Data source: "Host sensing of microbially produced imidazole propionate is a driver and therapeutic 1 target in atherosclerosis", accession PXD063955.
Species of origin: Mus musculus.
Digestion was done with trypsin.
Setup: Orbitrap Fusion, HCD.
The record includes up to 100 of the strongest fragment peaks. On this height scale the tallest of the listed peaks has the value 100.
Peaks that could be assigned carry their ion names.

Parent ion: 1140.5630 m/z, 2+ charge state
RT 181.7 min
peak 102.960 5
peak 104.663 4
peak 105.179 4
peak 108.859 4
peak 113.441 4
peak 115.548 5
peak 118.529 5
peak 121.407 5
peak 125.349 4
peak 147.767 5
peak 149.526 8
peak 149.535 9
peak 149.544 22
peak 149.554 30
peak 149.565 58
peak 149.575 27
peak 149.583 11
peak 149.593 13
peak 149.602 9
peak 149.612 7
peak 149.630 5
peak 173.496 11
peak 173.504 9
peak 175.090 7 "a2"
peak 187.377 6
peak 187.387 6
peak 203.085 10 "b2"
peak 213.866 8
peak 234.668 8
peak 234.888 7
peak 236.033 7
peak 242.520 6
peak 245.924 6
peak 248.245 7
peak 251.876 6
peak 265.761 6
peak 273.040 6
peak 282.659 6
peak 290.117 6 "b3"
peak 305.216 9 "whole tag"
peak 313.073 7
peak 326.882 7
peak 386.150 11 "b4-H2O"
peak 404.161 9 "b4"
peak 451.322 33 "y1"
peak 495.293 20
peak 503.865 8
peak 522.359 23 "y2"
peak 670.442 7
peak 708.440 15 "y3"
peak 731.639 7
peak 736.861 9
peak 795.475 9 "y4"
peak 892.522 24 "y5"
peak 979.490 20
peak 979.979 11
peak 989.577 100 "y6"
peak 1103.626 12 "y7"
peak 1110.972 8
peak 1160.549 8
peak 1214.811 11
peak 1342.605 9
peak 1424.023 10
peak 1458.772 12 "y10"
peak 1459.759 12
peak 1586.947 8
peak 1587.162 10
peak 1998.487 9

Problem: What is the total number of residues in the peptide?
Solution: Number of residues: 18.

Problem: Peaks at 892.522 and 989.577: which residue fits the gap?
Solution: The observed gap, 97.055, agrees with the residue mass of proline (P), 97.053.

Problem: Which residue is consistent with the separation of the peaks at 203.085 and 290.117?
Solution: The residue matching the gap of 87.032 is serine (S), residue mass 87.032.

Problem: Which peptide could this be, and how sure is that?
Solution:
#1 MASNIFGTPEENPPSWAK[+304.2071], probability 99%